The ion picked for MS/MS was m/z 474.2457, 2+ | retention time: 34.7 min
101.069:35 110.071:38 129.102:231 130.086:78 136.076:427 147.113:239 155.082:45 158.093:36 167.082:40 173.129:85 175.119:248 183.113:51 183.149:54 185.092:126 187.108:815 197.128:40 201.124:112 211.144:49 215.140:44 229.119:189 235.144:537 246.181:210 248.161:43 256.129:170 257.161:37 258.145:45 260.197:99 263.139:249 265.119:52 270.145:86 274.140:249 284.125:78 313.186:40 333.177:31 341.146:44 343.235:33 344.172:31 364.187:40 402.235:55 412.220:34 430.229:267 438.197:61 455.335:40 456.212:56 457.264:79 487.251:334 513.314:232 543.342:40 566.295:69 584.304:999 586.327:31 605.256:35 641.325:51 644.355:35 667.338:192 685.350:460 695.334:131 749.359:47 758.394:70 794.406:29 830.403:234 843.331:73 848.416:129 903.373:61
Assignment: VYTPGPGEK
Certainty: 0.99
Alternative assignments: none in contention
Modifications: none | Elemental formula: C43H66N10O14 | Mass error: +0.9 ppm | Bond coverage: 7 of 8 | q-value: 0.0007
Annotation: y1-H2O 129.102, y1-NH3 130.086, immonium Y 136.076, y1 147.113, PG internal 155.082, a2 235.144, TPG internal 256.129, y2-H2O 258.145, b2 263.139, YT internal 265.119, PGE internal 284.125, y3 333.177, GPGE internal 341.146, b3 364.187, y4-H2O 412.220, y4 430.229, PGPGE internal 438.197, y5 487.251, y6-H2O 566.295, y6 584.304, y7-H2O 667.338, y7 685.350, y8-H2O 830.403, y8 848.416

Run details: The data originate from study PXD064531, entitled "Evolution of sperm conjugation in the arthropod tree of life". Protease: trypsin. The instrument was Orbitrap Fusion Lumos.